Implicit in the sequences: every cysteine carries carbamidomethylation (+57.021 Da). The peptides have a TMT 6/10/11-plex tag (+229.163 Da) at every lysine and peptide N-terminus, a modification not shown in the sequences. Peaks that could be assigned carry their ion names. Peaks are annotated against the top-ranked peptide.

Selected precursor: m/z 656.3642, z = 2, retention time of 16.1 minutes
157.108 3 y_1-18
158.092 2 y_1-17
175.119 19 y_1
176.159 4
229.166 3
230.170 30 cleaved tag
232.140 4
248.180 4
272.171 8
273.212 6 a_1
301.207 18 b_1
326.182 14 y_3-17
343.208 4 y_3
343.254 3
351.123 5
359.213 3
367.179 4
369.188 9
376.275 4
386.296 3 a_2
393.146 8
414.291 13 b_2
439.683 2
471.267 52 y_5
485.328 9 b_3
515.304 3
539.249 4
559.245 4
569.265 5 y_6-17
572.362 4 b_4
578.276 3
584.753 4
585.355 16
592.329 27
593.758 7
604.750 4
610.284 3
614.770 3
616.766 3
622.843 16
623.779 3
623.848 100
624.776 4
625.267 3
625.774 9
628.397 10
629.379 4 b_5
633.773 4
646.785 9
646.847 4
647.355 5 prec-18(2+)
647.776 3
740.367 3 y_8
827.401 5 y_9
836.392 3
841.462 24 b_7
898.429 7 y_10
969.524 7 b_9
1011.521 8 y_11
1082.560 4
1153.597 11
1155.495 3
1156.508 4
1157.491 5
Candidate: AIASGPDGAPAR
ID confidence: 99%
Precursor mass error: -0.5 ppm; Explained intensity: 42%; Cleavages seen: 8 of 11; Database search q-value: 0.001; Source protein: 23S rRNA (Uracil(1939)-C(5))-methyltransferase RlmD (rlmD, A0ABX6NH68); Organism: Oceanidesulfovibrio marinus; Peptide ends: one end was not made by the enzyme; Residues whose order the peaks leave open: P6-D7, G8-A9, P10-A11

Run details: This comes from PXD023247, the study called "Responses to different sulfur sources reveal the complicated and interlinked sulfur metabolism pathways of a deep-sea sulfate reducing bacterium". Organism: Oceanidesulfovibrio marinus. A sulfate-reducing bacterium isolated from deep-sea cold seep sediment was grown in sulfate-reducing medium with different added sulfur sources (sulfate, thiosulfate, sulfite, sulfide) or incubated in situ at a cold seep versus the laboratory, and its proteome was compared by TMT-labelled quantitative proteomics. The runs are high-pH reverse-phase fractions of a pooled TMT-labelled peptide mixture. Sample conditions: run type: fraction series; strain: CS1; material: cells. Enzyme: trypsin. Instrument: Q Exactive Plus (fragmentation by HCD).